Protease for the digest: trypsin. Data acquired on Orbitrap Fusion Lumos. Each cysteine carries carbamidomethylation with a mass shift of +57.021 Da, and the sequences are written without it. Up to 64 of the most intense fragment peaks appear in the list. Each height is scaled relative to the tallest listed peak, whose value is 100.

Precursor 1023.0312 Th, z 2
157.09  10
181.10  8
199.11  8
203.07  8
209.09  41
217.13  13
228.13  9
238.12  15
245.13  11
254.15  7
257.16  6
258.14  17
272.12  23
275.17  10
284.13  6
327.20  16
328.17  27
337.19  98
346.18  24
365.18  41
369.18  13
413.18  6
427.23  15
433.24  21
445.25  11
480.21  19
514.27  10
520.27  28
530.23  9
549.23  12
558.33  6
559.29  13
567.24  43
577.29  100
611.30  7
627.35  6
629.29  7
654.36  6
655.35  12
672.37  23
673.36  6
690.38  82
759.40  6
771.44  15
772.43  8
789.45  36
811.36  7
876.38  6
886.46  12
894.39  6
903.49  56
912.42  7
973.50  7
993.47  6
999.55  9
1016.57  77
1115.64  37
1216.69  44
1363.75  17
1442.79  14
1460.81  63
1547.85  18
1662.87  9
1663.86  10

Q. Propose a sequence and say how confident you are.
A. EPGVDSPFTVLNVLGSGTQK - 99%

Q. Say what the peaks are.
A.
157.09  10 [unknown]
181.10  8 [unknown]
199.11  8 [a2]
203.07  8 [int. DS]
209.09  41 [b2-H2O]
217.13  13 [int. PF-CO]
228.13  9 [int. LN]
238.12  15 [unknown]
245.13  11 [int. PF]
254.15  7 [int. PGV]
257.16  6 [y2-H2O]
258.14  17 [y2-NH3]
272.12  23 [int. GVD]
275.17  10 [y2]
284.13  6 [b3]
327.20  16 [int. VLN]
328.17  27 [int. PFT-H2O]
337.19  98 [unknown]
346.18  24 [int. PFT]
365.18  41 [b4-H2O]
369.18  13 [int. PGVD]
413.18  6 [unknown]
427.23  15 [unknown]
433.24  21 [y4]
445.25  11 [int. PFTV]
480.21  19 [b5-H2O]
514.27  10 [unknown]
520.27  28 [y5]
530.23  9 [unknown]
549.23  12 [unknown]
558.33  6 [y11²⁺]
559.29  13 [y6-H2O]
567.24  43 [b6-H2O]
577.29  100 [y6]
611.30  7 [unknown]
627.35  6 [unknown]
629.29  7 [unknown]
654.36  6 [unknown]
655.35  12 [unknown]
672.37  23 [y7-H2O]
673.36  6 [unknown]
690.38  82 [y7]
759.40  6 [unknown]
771.44  15 [y8-H2O]
772.43  8 [unknown]
789.45  36 [y8]
811.36  7 [b8-H2O]
876.38  6 [unknown]
886.46  12 [y9-NH3]
894.39  6 [unknown]
903.49  56 [y9]
912.42  7 [unknown]
973.50  7 [unknown]
993.47  6 [unknown]
999.55  9 [y10-NH3]
1016.57  77 [y10]
1115.64  37 [y11]
1216.69  44 [y12]
1363.75  17 [y13]
1442.79  14 [y14-H2O]
1460.81  63 [y14]
1547.85  18 [y15]
1662.87  9 [y16]
1663.86  10 [unknown]

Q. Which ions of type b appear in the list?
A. b3.

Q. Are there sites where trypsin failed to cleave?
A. There are none.